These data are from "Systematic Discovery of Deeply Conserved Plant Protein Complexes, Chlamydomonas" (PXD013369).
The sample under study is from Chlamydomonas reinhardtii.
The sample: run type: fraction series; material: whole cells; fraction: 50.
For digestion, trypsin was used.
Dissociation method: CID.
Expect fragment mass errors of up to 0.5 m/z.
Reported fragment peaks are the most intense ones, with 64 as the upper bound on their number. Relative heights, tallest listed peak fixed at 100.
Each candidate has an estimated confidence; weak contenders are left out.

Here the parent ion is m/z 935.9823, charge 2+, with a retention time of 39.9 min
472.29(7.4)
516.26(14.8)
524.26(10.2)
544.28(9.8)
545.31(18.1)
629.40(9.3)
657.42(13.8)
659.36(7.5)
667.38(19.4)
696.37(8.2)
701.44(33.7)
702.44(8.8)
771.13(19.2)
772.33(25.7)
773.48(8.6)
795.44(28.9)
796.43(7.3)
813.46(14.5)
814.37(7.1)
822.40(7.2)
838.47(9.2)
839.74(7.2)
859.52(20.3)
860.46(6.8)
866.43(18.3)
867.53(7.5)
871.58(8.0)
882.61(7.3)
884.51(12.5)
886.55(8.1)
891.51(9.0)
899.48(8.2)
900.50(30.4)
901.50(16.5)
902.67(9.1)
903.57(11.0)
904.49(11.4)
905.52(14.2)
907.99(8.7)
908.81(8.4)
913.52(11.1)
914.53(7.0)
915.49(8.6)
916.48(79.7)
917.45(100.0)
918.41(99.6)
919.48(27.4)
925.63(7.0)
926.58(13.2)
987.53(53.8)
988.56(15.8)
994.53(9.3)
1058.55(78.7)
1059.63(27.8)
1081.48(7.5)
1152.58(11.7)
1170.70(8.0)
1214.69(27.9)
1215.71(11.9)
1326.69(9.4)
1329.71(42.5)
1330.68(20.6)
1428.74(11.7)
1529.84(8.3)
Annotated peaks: 545.31 y4, 701.44 y6, 772.33 y7, 859.52 y8, 916.48 y9, 987.53 y10, 1058.55 y11, 1214.69 y13, 1329.71 y14, 1428.74 y15, 1529.84 y16, 900.50 y20(2+), 657.42 b8, 813.46 b10, 884.51 b11, 1170.70 b15, 1326.69 b17, 899.48 y9-NH3, 524.26 b7-H2O, 696.37 b9-H2O, 795.44 b10-H2O, 866.43 b11-H2O, 994.53 b13-H2O, 1081.48 b14-H2O, 1152.58 b15-H2O, 629.40 a8, 702.44 y6 13C, 773.48 y7 13C, 814.37 b10 13C, 860.46 y8 13C, 867.53 b11-H2O 13C, 988.56 y10 13C, 1059.63 y11 13C, 1215.71 y13 13C, 1330.68 y14 13C
Best candidate: AAGAATVDGVAAGSAGVQELR
Posterior probability: 99%
Precursor error: -2.4 ppm
Intensity explained: 59%
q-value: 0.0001
Source protein: Methyl-accepting transducer domain-containing protein (CHLRE_12g560450v5, A0A2K3D5H8)
Species: Chlamydomonas reinhardtii
Order not fixed by the main ion series: A2-A5, G9-V10, G16-V17, Q18-R21